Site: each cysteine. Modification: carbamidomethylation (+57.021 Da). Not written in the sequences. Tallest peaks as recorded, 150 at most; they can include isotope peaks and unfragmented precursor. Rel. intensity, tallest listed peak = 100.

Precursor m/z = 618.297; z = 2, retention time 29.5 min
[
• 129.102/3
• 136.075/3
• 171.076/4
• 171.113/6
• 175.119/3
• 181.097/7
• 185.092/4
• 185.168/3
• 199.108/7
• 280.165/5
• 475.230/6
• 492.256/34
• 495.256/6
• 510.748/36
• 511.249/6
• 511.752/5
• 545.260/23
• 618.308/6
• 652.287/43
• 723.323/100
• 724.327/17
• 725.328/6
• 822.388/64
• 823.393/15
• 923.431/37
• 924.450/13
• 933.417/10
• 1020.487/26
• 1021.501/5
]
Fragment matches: y1+ = 175.119; y4+ = 492.256; y5+ = 652.287; y6+ = 723.323; y7+ = 822.388; y8+ = 923.431; y9+ = 1020.487; y9++ = 510.748; y4-NH3+ = 475.230; y10-H2O++ = 545.260; b6-H2O+ = 495.256; internal VA = 171.113; internal PT-H2O = 181.097; internal SP = 185.092; internal PT = 199.108; imm. Y = 136.075; y9++ 13C = 511.249; y9++ 13C2 = 511.752; y6+ 13C = 724.327; y6+ 13C2 = 725.328; y7+ 13C = 823.393
Candidate: AGSPTVACPGYR (high, 99%)
Matched intensity: 90% | Cleavages seen: 7 of 11

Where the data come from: The enzyme used for digestion was trypsin. How were the spectra acquired? On Q Exactive, using HCD.